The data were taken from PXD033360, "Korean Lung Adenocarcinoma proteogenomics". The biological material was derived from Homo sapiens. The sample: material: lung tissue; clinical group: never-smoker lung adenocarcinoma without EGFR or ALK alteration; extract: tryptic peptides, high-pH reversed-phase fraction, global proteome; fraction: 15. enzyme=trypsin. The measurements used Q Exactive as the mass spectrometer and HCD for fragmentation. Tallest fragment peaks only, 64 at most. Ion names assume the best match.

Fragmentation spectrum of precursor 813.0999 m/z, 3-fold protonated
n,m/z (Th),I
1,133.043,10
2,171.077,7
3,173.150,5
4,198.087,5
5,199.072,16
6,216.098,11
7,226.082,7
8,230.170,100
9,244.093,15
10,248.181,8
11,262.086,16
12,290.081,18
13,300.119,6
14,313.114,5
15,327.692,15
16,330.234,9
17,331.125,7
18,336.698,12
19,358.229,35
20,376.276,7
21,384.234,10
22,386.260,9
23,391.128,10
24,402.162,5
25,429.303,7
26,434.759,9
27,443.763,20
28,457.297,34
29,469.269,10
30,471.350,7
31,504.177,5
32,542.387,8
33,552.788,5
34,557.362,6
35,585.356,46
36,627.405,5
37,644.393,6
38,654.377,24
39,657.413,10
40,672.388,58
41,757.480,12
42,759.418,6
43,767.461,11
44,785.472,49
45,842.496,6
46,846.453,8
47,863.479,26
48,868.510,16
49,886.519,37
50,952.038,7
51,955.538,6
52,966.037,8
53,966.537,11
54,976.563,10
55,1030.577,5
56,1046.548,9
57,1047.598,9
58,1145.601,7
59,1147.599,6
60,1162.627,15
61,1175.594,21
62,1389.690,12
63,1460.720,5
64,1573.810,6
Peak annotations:
m/z 358.229: b1 +(+229.16)-Q
m/z 457.297: b2 +V
m/z 585.356: b3 +Q
m/z 672.388: b4 +S
m/z 785.472: b5 +L
m/z 886.519: b6 +T
m/z 1046.548: b7 +C(+57.02)
m/z 1175.594: b8 +E
m/z 1389.690: b10 +VD
m/z 1460.720: b11 +A
m/z 1573.810: b12 +L
m/z 966.037: b13(2+) +K(+229.16)
m/z 331.125: y3-H2O
m/z 846.453: y6-H2O
m/z 1030.577: y8-H2O
m/z 1145.601: y9-H2O
m/z 654.377: b4-H2O
m/z 767.461: b5-H2O
m/z 868.510: b6-H2O
m/z 330.234: a1
m/z 429.303: a2
m/z 557.362: a3
m/z 644.393: a4
m/z 757.480: a5
m/z 1147.599: a8
m/z 198.087: int. QS-H2O
m/z 216.098: int. QS
m/z 226.082: int. NE-H2O
m/z 244.093: int. NE
m/z 262.086: int. TC(+57.02)
m/z 290.081: int. C(+57.02)E
m/z 391.128: int. TC(+57.02)E
m/z 402.162: int. GTNE
m/z 471.350: int. LK(+229.16)
m/z 504.177: int. C(+57.02)EVD
m/z 542.387: int. ALK(+229.16)
m/z 657.413: int. DALK(+229.16)
m/z 133.043: immonium C(cam)
m/z 230.170: tag ion
m/z 966.537: b13(2+) M+1
Best candidate: (+229.16)-QVQSLTC(+57.02)EVDALK(+229.16)GTNES
Conf.: high
Chemical formula: C96[13C]8H175N25[15N]2O37S | Calculated monoisotopic mass: 2436.2572 Da | Share of listed intensity explained: 74% | Bonds covered: 12 of 17 | Source protein: Vimentin (VIM, P08670) | Observed mass: 2436.278 Da | Order not shown by the fragments: V9-D10, G14-S18